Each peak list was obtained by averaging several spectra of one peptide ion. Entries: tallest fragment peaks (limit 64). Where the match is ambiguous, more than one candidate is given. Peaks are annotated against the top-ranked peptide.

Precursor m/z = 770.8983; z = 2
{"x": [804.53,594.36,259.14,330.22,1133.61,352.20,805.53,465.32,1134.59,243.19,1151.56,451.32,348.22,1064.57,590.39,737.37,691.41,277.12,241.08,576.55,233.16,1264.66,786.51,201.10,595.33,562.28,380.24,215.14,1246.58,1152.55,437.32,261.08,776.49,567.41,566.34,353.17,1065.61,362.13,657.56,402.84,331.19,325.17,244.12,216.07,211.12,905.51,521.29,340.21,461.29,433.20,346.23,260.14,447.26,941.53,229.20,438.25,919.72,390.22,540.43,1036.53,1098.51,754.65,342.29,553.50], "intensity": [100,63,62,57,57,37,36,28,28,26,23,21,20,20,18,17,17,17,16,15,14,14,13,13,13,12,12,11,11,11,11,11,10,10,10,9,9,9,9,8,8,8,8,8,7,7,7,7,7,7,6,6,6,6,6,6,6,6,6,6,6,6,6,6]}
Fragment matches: 277.12 [y2 +EE] | 390.22 [y3 +L] | 737.37 [y6 +PYS] | 215.14 [b2 +TL] | 352.20 [b3 +H] | 465.32 [b4 +I] | 594.36 [b5 +E] | 691.41 [b6 +P] | 346.23 [b6^2] | 804.53 [b7 +L] | 402.84 [b7^2] | 451.32 [b8^2 +P] | 1064.57 [b9 +Y] | 1151.56 [b10 +S] | 1264.66 [b11 +L] | 259.14 [y2-H2O] | 447.26 [b4-H2O] | 786.51 [b7-H2O] | 1133.61 [b10-H2O] | 437.32 [a4] | 566.34 [a5] | 776.49 [a7] | 1036.53 [a9] | 353.17 [b3 iso1] | 595.33 [b5 iso1] | 805.53 [b7 iso1] | 1065.61 [b9 iso1] | 1134.59 [b10-H2O iso1] | 1152.55 [b10 iso1]
Possible peptides:
- TLHIEPLPYSLEE [99%]
Mods: none
Elemental formula: C71H109N15O23
Calculated monoisotopic mass: 1539.7821 Da
Share of listed intensity explained: 63%
Backbone bonds with an ion: 10 of 12
From protein: tRNA-modifying protein YgfZ (ygfZ, P0ADE8)
Residues: 314-326
Protein's organism: Escherichia coli
Order taken from the database: T1-L2

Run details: The sample was sourced from Escherichia coli. MS/MS fragmentation: HCD. Fragment tolerance: 0.5 m/z.